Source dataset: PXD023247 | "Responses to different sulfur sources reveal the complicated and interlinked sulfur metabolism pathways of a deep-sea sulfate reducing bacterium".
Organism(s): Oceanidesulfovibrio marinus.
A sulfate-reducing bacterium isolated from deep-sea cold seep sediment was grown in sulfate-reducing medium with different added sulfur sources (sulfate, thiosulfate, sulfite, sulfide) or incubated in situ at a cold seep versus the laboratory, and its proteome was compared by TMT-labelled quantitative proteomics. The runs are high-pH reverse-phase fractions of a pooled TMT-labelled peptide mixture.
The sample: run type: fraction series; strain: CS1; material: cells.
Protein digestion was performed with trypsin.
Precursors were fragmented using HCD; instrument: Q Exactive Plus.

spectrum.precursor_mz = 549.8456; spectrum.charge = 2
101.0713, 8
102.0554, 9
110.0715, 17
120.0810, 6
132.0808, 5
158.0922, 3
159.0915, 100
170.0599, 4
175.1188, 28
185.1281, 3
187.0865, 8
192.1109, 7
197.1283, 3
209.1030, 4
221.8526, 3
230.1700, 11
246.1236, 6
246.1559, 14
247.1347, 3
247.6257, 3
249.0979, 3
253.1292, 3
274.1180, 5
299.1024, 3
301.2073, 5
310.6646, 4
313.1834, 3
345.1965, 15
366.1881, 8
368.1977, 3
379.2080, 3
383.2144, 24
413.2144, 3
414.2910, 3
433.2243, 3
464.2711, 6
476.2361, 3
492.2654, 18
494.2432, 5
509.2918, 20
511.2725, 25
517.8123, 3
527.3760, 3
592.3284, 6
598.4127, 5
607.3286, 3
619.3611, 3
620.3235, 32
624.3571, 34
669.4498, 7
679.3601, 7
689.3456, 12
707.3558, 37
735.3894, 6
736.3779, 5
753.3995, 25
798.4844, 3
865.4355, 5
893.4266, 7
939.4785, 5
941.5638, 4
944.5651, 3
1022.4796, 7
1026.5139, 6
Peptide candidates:
1. (tmt)-ALLAAPTGR - 0.90
Mods: a TMT 6/10/11-plex tag on the N-terminus | Calculated mass: 1097.6760 Da | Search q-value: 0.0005 | Protein: ATP-dependent RecD-like DNA helicase (DQK91_14530, A0A6P1ZDU4) | Location: 390-398 | Taxon: Oceanidesulfovibrio marinus | Measured neutral mass: 1097.677 Da
Ion assignments:
y1-NH3	158.0922
y1	175.1188
cleaved tag	230.1700
b1	301.2073
y4-NH3	413.2144
b2	414.2910
b3	527.3760
b4	598.4127
b5	669.4498
y8	798.4844
Looks chimeric with: (tmt)-DFQSWELQHAR [z=3] - y2 246.1559, y3 383.2144, b2 492.2654, y4 511.2725, b3 620.3235, y5 624.3571, b4 707.3558, y6 753.3995, y7 939.4785, b6 1022.4796, y8 1026.5139